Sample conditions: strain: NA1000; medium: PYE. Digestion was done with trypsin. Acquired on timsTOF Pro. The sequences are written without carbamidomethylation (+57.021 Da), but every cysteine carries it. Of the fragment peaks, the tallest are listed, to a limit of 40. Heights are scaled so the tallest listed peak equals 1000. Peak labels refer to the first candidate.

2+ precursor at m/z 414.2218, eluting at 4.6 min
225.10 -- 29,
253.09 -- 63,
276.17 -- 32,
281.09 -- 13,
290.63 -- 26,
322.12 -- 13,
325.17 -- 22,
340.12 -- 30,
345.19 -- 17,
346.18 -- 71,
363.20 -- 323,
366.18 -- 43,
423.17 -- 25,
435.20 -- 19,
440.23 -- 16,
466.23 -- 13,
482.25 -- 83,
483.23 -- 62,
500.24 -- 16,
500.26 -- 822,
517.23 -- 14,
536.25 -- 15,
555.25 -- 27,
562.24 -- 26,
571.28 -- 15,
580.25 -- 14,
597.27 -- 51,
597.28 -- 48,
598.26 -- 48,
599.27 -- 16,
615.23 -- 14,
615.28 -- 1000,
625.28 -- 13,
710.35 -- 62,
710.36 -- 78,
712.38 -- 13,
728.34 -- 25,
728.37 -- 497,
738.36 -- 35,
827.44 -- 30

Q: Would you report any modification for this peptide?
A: Modifications to report: none.

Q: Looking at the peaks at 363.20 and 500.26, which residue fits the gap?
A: The interval measures 137.06 and matches histidine (H), residue mass 137.06.

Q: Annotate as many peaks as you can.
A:
- 276.17: y2
- 363.20: y3
- 500.26: y4
- 615.28: y5
- 728.37: y6
- 345.19: y3-18
- 482.25: y4-18
- 483.23: y4-17
- 597.27: y5-18
- 598.26: y5-17
- 710.36: y6-18
- 827.44: precursor
- 225.10: internal HS
- 253.09: internal DH
- 322.12: internal DHS-18
- 340.12: internal DHS
- 366.18: internal LDH

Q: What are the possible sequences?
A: VLDHSTR - 0.99

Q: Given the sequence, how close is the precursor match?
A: m/z calculated: 414.2221. Resulting error: -0.8 ppm.

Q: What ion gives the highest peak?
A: m/z 615.28 corresponds to y5, i.e. the last 5 residues (DHSTR), charge 1+.